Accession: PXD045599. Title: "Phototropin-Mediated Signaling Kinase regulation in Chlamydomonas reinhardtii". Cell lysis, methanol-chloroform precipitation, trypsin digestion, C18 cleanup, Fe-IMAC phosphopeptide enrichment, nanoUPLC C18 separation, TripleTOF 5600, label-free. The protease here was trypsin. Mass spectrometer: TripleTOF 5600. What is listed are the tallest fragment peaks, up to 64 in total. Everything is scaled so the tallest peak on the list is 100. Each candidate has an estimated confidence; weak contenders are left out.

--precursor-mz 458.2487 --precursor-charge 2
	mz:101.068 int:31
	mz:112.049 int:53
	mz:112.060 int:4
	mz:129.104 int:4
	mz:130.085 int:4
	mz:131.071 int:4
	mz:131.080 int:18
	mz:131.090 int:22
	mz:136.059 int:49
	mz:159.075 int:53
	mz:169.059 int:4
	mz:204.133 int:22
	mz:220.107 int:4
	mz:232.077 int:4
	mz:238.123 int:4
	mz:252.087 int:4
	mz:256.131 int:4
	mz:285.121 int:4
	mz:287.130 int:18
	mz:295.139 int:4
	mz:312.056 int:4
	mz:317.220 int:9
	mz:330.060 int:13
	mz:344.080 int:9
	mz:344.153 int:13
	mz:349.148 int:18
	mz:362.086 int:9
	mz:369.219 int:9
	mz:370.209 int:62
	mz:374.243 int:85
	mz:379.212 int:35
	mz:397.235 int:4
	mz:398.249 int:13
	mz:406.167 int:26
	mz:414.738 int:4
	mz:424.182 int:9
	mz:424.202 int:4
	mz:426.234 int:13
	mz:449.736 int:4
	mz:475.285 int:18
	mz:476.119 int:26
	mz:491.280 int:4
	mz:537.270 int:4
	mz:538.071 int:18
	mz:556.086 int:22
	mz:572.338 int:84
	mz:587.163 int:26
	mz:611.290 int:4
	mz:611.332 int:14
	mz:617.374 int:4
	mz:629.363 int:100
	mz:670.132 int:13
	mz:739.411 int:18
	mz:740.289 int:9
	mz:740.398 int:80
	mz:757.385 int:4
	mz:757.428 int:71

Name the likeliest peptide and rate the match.
SAQGPTGLGK [0.99]

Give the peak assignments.
| m/z | ion |
|---|---|
| 204.133 | y2 |
| 317.220 | y3 |
| 374.243 | y4 |
| 475.285 | y5 |
| 572.338 | y6 |
| 629.363 | y7 |
| 757.428 | y8 |
| 379.212 | y8++ |
| 414.738 | y9++ |
| 159.075 | b2 |
| 287.130 | b3 |
| 344.153 | b4 |
| 130.085 | y1-NH3 |
| 739.411 | y8-H2O |
| 740.398 | y8-NH3 |
| 370.209 | y8-H2O++ |
| 424.182 | b5-NH3 |
| 131.080 | a2 |
| 449.736 | p-NH3++ |
| 426.234 | internal PTGLG |

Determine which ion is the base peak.
For m/z 629.363, the assignment is y7: the last 7 residues (GPTGLGK), charge 1+.

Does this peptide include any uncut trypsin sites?
The peptide contains none.

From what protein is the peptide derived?
Photosystem II CP43 reaction center protein (psbC, P10898), residues 318 to 327.